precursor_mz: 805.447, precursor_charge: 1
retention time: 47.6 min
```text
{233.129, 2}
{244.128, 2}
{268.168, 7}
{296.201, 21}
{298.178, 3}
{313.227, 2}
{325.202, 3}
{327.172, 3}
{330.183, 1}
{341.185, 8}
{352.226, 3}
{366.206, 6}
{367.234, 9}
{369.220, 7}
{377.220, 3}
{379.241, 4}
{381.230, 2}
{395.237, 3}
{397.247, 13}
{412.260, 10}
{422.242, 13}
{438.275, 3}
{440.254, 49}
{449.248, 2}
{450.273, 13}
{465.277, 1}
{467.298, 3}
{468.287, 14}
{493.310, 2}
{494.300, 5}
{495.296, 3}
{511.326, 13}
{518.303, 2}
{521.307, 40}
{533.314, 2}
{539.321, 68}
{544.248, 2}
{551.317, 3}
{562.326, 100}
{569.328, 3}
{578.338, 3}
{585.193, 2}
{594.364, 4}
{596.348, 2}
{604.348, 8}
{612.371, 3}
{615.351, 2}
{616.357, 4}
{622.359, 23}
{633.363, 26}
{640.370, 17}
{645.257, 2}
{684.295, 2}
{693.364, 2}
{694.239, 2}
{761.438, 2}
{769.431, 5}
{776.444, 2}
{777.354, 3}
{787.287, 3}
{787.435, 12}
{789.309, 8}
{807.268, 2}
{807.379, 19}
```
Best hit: ATAPVVTF 0.99
PTMs: none | Formula: C38H60N8O11 | Share of listed intensity explained: 74% | Bond coverage: 6 of 7 | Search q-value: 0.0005 | Source protein: ETS-related transcription factor Elf-1 (ELF1, P32519) | Protein's organism: Homo sapiens | Order not fixed by the main ion series: A1-T2
Peak assignments: 244.13 b(3), 268.17 APV internal, 296.20 PVV internal, 341.19 b(4), 366.21 y(3), 367.23 APVV internal, 369.22 TAPV internal, 397.25 PVVT internal, 412.26 a(5), 422.24 b(5)-18, 440.25 b(5), 465.28 y(4), 511.33 a(6), 521.31 b(6)-18, 539.32 b(6), 562.33 y(5), 612.37 a(7), 615.35 y(6)-18, 622.36 b(7)-18, 633.36 y(6), 640.37 b(7), 787.44 prec-18

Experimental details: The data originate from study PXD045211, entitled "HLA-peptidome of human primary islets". The sample under study is from Homo sapiens. Experimental condition: material: pancreatic islets; clinical group: non-diabetic donor; treatment: none (untreated); extract: HLA class I-bound peptides (W6/32 immunoprecipitation). There was no protease digestion in this experiment. Data acquired on timsTOF SCP.